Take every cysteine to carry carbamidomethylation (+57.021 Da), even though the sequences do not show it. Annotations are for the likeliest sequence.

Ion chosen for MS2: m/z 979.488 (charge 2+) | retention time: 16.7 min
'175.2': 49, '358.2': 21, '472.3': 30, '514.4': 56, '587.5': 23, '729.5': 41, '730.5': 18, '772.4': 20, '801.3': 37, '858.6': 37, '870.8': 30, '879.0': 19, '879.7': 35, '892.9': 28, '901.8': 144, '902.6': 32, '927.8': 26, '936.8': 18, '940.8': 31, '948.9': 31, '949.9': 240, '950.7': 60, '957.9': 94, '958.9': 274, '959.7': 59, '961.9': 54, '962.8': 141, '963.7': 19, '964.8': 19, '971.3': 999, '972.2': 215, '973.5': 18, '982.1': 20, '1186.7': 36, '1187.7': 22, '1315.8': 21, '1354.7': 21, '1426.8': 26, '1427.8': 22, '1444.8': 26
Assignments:
y1 +R	175.2
y5	587.5
y7 +AA	729.5
y8 +E	858.6
y11 +AQE	1186.7
y12 +E	1315.8
y13 +E	1444.8
y14++ +R	801.3
b3 +SNR	358.2
b4 +R	514.4
b6 +EE	772.4
y4-H2O	472.3
y13-H2O	1426.8
b12-NH3	1354.7
y7 isotope	730.5
y11 isotope	1187.7
First choice: SNRREEAQEEAAPTLTR (confidence 99%)
Chemical formula: C78H132N28O31
Theoretical neutral mass: 1956.9613 Da
Explained intensity: 16%
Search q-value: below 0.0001
From protein: Transmembrane protein (TGME49_311230, A0A125YPQ0)

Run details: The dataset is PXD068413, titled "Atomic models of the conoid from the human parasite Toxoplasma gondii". The specimen is from Toxoplasma gondii. Proteolytic enzyme: trypsin. Tandem mass spectra were obtained on Orbitrap Eclipse. The fragment scans are low resolution (about ±0.5 m/z).